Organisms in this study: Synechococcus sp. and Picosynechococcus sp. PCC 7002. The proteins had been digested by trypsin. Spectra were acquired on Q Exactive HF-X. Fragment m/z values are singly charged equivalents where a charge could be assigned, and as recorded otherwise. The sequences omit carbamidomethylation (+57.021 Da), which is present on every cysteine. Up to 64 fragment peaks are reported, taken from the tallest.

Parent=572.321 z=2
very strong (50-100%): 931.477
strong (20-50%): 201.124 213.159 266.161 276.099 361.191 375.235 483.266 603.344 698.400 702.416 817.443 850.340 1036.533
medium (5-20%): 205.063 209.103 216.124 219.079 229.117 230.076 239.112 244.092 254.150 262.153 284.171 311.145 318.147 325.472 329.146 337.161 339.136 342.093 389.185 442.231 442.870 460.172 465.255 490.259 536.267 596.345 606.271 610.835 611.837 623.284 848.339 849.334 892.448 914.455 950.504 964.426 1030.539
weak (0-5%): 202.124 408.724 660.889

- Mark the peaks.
  - y(2), 262.153
- y(3), 375.235
- y(4), 490.259
- y(5), 603.344
- y(6), 702.416
- y(7), 817.443
- y(8), 931.477
- y(9), 1030.539
- b(2), 213.159
- b(4), 442.231
- y(8)-NH3, 914.455
- int(VND), 329.146

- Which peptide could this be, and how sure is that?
  1. LVNDVLDLSR, 0.99

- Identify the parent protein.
  histidine kinase (C7K08_02745, A0A2P7EGS2, Synechococcus lacustris), residues 451 to 460.

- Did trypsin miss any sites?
  No, none.